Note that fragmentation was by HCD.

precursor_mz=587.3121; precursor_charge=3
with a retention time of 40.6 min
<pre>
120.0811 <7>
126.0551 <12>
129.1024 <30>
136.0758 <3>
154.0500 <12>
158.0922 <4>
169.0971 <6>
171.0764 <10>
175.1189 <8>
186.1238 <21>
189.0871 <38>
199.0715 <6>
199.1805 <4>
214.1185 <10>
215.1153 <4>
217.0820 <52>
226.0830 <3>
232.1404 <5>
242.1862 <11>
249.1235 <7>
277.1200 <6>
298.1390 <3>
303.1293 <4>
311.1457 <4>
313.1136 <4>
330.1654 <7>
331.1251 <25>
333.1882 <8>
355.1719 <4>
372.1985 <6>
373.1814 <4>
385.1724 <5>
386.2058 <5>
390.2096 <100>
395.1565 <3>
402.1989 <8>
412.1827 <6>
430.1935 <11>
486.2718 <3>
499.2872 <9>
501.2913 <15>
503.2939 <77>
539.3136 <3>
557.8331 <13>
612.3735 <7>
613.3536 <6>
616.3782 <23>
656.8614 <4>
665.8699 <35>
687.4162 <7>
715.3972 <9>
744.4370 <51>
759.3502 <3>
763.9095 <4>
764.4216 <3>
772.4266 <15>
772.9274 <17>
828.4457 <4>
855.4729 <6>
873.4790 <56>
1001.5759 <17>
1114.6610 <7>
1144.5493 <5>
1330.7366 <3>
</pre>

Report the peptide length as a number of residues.
17 amino acid residues.

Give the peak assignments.
mz,ion
158.0922,y1-17
175.1189,y1
186.1238,int(NV-28)
189.0871,a2
199.0715,b2-18
214.1185,int(NV)
215.1153,y2-17
217.0820,b2
232.1404,y2
242.1862,int(LK)
303.1293,a3
313.1136,b3-18
330.1654,int(SEL)
331.1251,b3
333.1882,y3
372.1985,y4-18
373.1814,y4-17
386.2058,int(KEGA)
390.2096,y4
402.1989,a4
412.1827,b4-18
430.1935,b4
486.2718,y5-17
501.2913,y10^2
503.2939,y5
557.8331,y11^2
613.3536,y12-18^2
616.3782,y6
656.8614,y13-18^2
665.8699,y13^2
687.4162,y7
744.4370,y8
759.3502,b7
763.9095,y15-17^2
772.4266,y15^2
772.9274,y15^2 13C
855.4729,y9-18
873.4790,y9
1001.5759,y10
1114.6610,y11
1144.5493,b11
1330.7366,y13

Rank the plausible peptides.
- SENVSELKEGAILGTGR	0.99

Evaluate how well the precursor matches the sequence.
The calculated value is m/z 587.3110, and the resulting error is +1.9 ppm.

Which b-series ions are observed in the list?
b2, b3, b4, b7 and b11.

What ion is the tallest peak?
At m/z 390.2096 the ion is y4, which denotes the last 4 residues (GTGR), charge 1+.

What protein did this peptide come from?
Cell division cycle-associated protein 3 (CDCA3, Q99618), residues 225 to 241.